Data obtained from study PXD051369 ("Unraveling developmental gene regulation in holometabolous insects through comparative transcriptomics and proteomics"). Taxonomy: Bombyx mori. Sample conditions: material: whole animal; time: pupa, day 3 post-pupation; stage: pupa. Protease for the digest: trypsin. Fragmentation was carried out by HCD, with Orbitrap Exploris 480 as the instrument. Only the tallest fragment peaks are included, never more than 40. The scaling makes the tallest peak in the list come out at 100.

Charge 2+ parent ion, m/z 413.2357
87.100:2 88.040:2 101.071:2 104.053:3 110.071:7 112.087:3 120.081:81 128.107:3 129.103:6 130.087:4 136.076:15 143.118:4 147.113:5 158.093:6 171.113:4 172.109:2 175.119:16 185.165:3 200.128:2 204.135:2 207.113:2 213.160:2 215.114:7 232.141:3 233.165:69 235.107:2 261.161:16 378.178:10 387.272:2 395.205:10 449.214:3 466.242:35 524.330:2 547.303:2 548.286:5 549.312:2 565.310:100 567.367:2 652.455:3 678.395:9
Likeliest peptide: FIVAYGR (confident)
Formula: C40H60N10O9 | Calculated monoisotopic mass: 824.4545 Da | Intensity explained: 89%
Matched peaks:
imm. R-NH3: 112.087
imm. F: 120.081
imm. Y: 136.076
internal VA-CO: 143.118
y1-NH3: 158.093
internal VA: 171.113
y1: 175.119
internal IV-CO: 185.165
internal AY-CO: 207.113
internal IV: 213.160
y2-NH3: 215.114
y2: 232.141
a2: 233.165
internal AY: 235.107
b2: 261.161
y3-NH3: 378.178
y3: 395.205
y4-NH3: 449.214
y4: 466.242
y5-NH3: 548.286
y5: 565.310
y6: 678.395